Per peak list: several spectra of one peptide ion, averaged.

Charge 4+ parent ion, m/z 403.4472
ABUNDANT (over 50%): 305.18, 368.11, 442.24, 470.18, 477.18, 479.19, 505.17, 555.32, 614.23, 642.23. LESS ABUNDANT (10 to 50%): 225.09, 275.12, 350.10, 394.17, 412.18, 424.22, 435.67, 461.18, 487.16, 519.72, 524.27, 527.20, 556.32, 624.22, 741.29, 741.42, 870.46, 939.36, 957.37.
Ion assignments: 305.18: y3 | 442.24: y4 | 555.32: y5 | 741.42: y7 | 870.46: y8 | 368.11: b3 | 505.17: b4 | 642.23: b5 | 741.29: b6 | 435.67: b7++ | 957.37: b8 | 479.19: b8++ | 424.22: y4-H2O | 350.10: b3-H2O | 487.16: b4-H2O | 624.22: b5-H2O | 939.36: b8-H2O | 470.18: b8-H2O++ | 519.72: b9-H2O++ | 477.18: a4 | 614.23: a5 | 225.09: internal-HS | 275.12: internal-HH | 412.18: internal-HHH | 527.20: internal-DHHH | 556.32: y5 isotope
Leading candidate: DDHHHVESVLHSAK
Certainty: 0.99
Runners-up: n/a
Formula: C68H103N23O23
Residues the ladder does not order: D1-H3, S12-K14

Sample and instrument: The sample was taken from Zea mays. Note that fragmentation was by CID.